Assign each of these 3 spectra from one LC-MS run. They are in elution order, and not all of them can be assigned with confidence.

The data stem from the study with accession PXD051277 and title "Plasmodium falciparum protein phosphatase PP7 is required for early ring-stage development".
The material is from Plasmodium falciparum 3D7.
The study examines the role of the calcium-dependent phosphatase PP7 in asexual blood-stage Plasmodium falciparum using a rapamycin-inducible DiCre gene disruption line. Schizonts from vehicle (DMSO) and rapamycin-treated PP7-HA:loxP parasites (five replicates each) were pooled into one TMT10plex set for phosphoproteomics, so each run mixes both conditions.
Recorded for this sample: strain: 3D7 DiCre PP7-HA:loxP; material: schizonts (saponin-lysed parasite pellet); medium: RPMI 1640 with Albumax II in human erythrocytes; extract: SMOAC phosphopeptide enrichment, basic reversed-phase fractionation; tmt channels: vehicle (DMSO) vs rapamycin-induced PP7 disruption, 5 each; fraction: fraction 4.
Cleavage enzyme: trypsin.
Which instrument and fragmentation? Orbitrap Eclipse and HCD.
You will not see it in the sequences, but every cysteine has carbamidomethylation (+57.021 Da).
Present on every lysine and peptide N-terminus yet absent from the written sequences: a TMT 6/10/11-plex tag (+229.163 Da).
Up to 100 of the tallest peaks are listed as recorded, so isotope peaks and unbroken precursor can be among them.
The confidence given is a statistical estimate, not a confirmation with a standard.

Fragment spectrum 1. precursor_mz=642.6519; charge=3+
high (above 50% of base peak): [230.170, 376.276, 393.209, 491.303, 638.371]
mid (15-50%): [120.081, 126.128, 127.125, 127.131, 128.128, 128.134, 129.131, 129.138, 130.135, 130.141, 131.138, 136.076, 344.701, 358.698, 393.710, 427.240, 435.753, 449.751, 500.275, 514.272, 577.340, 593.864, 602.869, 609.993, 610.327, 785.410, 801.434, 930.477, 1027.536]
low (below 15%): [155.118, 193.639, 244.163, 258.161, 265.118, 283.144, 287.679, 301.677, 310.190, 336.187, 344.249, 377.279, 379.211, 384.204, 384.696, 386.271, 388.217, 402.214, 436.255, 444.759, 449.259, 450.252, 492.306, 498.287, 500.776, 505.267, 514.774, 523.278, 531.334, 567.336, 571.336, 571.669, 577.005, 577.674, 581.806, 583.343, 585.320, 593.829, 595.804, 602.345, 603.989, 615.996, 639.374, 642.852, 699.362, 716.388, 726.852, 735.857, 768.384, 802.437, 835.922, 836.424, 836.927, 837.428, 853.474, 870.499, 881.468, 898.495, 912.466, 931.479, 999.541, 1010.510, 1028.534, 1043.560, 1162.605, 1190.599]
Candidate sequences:
#1 RESNS[+79.9663]IEYFDK (confident)
Matched intensity: 71%
Order not shown by the fragments: none
Peak annotations: immonium F (120.081), tag reporter (126.128), tag reporter (127.125), tag reporter (127.131), tag reporter (128.128), tag reporter (128.134), tag reporter (129.131), tag reporter (129.138), tag reporter (130.135), tag reporter (130.141), tag reporter (131.138), immonium Y (136.076), b1^2+ (193.639), intact tag (230.170), b2^2+ (258.161), b3^2+ (301.677), b4^2+ (358.698), y1 (376.276), y1 M+1 (377.279), b1 (386.271), b5-H3PO4^2+ (393.209), b5-H3PO4^2+ M+1 (393.710), b6-H3PO4^2+ (449.751), b6-H3PO4^2+ M+1 (450.252), y2 (491.303), y2 M+1 (492.306), b2-NH3 (498.287), b7-H3PO4^2+ (514.272), b7-H3PO4^2+ M+1 (514.774), b3-NH3 (585.320), b8-H3PO4^2+ (595.804), b3 (602.345), precursor-H3PO4^3+ (609.993), precursor-H3PO4^3+ M+1 (610.327), y3 (638.371), y3 M+1 (639.374), b4-NH3 (699.362), b4 (716.388), b10-H3PO4^2+ (726.852), b5-H3PO4 (785.410), y4 (801.434), y4 M+1 (802.437), b6-H3PO4 (898.495), y5-H2O (912.466), y5 (930.477), y5 M+1 (931.479), b7-H3PO4 (1027.536), b7-H3PO4 M+1 (1028.534), y6 (1043.560), b8-H3PO4 (1190.599)

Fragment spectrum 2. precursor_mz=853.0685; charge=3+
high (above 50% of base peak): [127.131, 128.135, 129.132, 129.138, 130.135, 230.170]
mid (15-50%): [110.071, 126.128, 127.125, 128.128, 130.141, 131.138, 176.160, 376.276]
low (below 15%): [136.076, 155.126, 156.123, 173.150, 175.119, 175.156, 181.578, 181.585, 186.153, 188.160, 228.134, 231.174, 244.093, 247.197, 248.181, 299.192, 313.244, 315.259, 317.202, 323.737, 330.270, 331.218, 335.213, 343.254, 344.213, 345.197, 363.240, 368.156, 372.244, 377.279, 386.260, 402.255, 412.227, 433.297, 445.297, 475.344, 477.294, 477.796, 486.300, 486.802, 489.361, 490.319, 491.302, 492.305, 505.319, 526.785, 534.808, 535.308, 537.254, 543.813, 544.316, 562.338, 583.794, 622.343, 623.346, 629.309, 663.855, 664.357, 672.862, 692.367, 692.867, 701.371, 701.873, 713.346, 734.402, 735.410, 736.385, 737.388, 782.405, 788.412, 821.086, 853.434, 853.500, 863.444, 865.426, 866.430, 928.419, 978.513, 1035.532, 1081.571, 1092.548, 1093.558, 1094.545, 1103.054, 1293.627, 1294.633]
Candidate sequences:
#1 SKS[+79.9663]LDDS[+79.9663]NGGIENMDK (possible)
#2 S[+79.9663]KSLDDS[+79.9663]NGGIENMDK (unlikely)
Peak annotations (best match): tag reporter (126.128), tag reporter (127.125), tag reporter (127.131), tag reporter (128.128), tag reporter (128.135), tag reporter (129.132), tag reporter (129.138), tag reporter (130.135), tag reporter (130.141), tag reporter (131.138), int. GGI (228.134), intact tag (230.170), intact tag M+1 (231.174), b1 (317.202), b3-H3PO4^2+ (372.244), y1 (376.276), y1 M+1 (377.279), b3-H2O^2+ (412.227), b5-H3PO4^2+ (486.300), b5-H3PO4^2+ M+1 (486.802), y2 (491.302), y2 M+1 (492.305), b6-H3PO4^2+ (543.813), b6-H3PO4^2+ M+1 (544.316), b6-H2O^2+ (583.794), y3 (622.343), y3 M+1 (623.346), y4 (736.385), y4 M+1 (737.388), y5 (865.426), y5 M+1 (866.430), y6 (978.513), y7 (1035.532), y8 (1092.548), y8 M+1 (1093.558)

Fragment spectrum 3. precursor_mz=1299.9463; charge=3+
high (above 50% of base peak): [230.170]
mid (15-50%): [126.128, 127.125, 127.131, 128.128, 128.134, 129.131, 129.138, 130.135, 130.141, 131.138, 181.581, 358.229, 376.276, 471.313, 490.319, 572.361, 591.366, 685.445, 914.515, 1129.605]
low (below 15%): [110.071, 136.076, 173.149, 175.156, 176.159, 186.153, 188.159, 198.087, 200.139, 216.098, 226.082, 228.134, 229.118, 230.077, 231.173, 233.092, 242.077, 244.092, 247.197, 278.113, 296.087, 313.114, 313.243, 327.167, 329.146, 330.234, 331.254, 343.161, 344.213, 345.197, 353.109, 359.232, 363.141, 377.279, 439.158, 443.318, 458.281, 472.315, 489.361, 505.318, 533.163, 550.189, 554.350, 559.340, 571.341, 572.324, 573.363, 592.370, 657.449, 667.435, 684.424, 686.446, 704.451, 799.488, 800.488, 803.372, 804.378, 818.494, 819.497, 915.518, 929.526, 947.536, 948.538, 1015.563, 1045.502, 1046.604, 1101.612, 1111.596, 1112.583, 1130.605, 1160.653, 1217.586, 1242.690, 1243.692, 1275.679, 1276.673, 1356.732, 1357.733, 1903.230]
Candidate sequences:
#1 QITLNDTNINES[+79.9663]QGS[+79.9663]DIYNIDNVENITNK (possible)
#2 QITLNDTNINES[+79.9663]QGSDIY[+79.9663]NIDNVENITNK (unlikely)
#3 QITLNDTNINESQGS[+79.9663]DIY[+79.9663]NIDNVENITNK (unlikely)
Peak annotations (best match): tag reporter (126.128), tag reporter (127.125), tag reporter (127.131), tag reporter (128.128), tag reporter (128.134), tag reporter (129.131), tag reporter (129.138), tag reporter (130.135), tag reporter (130.141), tag reporter (131.138), immonium Y (136.076), int. TN-H2O (198.087), int. LN-CO (200.139), int. TN (216.098), int. NE-H2O (226.082), int. LN (228.134), int. DI (229.118), int. ND (230.077), intact tag (230.170), intact tag M+1 (231.173), int. NE (244.092), int. YN (278.113), int. DNV (329.146), a1 (330.234), int. LND (343.161), y4-NH3^2+ (344.213), b1 (358.229), b1 M+1 (359.232), y1 (376.276), y1 M+1 (377.279), a2 (443.318), b2 (471.313), b2 M+1 (472.315), y2 (490.319), b3-H2O (554.350), b3 (572.361), b3 M+1 (573.363), y3 (591.366), y3 M+1 (592.370), a4 (657.449), b4-H2O (667.435), b4 (685.445), b4 M+1 (686.446), y4 (704.451), b5 (799.488), b5 M+1 (800.488), y5 (818.494), y5 M+1 (819.497), b6 (914.515), b6 M+1 (915.518), y6-H2O (929.526), y6 (947.536), y6 M+1 (948.538), b7 (1015.563), y7 (1046.604), a8 (1101.612), b8-H2O (1111.596), b8-NH3 (1112.583), b8 (1129.605), b8 M+1 (1130.605), y8 (1160.653), b9 (1242.690), b9 M+1 (1243.692), y9 (1275.679), y9 M+1 (1276.673), b10 (1356.732), b10 M+1 (1357.733)